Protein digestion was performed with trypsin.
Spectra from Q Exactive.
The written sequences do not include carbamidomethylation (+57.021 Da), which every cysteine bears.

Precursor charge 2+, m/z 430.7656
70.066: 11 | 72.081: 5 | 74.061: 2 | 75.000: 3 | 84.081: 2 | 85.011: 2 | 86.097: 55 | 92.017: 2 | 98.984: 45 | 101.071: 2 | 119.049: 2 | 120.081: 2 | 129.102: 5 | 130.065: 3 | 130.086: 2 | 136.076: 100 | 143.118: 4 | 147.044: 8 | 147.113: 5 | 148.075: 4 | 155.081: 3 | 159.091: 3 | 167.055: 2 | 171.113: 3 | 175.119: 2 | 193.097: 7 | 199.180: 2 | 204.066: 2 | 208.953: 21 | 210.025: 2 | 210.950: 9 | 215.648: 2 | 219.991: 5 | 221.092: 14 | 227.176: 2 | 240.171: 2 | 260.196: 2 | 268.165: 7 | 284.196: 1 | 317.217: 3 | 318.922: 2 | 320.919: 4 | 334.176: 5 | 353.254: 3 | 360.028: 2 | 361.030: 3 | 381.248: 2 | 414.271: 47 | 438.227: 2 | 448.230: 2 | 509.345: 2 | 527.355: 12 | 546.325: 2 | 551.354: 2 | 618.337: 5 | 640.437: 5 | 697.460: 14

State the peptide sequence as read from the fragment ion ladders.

The precursor, m/z 430.7656 with charge state 2+, has neutral mass 859.517 Da.

The y series goes from the C-terminus, and its starting value is water plus a proton (19.018):
y1 147.113: +128.095 = K
y2 260.196: +113.083 = L/I
y3 317.217: +57.021 = G
y4 414.271: +97.054 = P
y5 527.355: +113.084 = L/I
y6 640.437: +113.082 = L/I
y7 697.460: +57.023 = G
Going from the last y ion to the whole peptide (MH+): 163.06 = Y

The b ions, taken from the N-terminus, build up from a proton (1.007):
b2 221.092: +220.085 = a gap consistent with G + Y
b3 334.176: +113.084 = L/I

It matches YGILPGIK, which is 859.517 Da by calculation. Note that the steps do not separate L from I.

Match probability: 99%
Fragment annotation:
  147.113 y1
  260.196 y2
  317.217 y3
  414.271 y4
  527.355 y5
  640.437 y6
  697.460 y7
  221.092 b2
  334.176 b3
  129.102 y1-H2O
  130.086 y1-NH3
  193.097 a2
  143.118 int GI-CO
  155.081 int PG
  171.113 int GI
  199.180 int IL-CO
  227.176 int IL
  268.165 int LPG
  284.196 int GIL
  381.248 int GILP
  70.066 imm(P)
  84.081 imm(K-NH3)
  86.097 imm(L/I)
  136.076 imm(Y)